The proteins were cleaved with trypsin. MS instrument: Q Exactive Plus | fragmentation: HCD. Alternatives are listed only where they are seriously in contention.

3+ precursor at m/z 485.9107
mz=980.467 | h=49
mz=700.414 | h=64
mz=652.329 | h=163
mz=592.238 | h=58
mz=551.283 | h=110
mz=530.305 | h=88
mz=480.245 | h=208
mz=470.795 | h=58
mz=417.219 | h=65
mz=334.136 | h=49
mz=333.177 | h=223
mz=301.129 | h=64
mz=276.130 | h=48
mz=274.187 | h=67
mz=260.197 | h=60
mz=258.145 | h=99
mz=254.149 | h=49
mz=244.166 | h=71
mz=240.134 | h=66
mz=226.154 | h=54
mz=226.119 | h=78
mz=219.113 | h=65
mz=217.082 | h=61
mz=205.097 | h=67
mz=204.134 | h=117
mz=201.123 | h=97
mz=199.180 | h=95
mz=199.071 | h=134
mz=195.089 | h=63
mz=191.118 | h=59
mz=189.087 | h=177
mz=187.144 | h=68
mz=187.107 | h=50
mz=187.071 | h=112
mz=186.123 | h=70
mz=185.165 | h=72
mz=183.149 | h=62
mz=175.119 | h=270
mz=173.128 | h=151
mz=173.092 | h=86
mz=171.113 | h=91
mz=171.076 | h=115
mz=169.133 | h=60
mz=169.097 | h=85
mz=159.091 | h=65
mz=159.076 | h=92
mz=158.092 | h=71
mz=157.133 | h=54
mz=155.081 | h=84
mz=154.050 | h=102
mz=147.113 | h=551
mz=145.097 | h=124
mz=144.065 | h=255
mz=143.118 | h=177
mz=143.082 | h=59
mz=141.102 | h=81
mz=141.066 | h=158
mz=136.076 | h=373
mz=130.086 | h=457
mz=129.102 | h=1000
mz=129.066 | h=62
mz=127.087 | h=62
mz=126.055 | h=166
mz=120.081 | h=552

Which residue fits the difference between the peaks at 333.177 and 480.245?
The match is phenylalanine (F): gap 147.068, residue mass 147.068.

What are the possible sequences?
{"ISM(+15.99)KNDVTAFGEK": 0.99}

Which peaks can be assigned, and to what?
129.102 y1-H2O+ | 120.081 F immonium | 147.113 y1+ | 130.086 y1-NH3+ | 333.177 y3+ | 480.245 y4+ | 652.329 y6+ | 173.128 a2+ | 551.283 y5+ | 258.145 y2-H2O+ | 201.123 b2+ | 980.467 y9+

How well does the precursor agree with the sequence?
Compared with the calculated m/z (485.9098), the error amounts to +1.9 ppm.

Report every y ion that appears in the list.
y1, y3, y4, y5, y6 and y9.

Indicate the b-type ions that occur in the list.
b2.

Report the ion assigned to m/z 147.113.
Ion: y1+. m/z: 147.113. Corresponds to the last residue (K), charge 1+.